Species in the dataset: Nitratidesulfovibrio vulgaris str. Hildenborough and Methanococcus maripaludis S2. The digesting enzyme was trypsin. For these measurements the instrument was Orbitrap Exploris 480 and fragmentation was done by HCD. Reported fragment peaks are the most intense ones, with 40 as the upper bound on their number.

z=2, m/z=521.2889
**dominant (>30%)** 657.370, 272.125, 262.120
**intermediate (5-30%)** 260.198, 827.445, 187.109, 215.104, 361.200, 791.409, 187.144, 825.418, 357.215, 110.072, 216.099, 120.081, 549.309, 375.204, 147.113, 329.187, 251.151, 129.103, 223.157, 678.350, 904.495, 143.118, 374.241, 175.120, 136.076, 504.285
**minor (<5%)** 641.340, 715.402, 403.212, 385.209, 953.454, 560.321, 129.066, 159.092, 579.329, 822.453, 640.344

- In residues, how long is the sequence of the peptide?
  11 residues.

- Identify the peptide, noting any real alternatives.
  DVGIPGTGGLR
Chance of being right: 99%

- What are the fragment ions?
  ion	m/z
y7	657.370
b3	272.125
a2	187.109
b2	215.104
a4	357.215
GTG internal	216.099
y7^2	329.187
y1	175.120
b4	385.209
y6	560.321
y7-17	640.344

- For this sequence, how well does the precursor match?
  The calculated m/z is 521.2880, so the error is +1.7 ppm.

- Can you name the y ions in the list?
  y1, y6 and y7.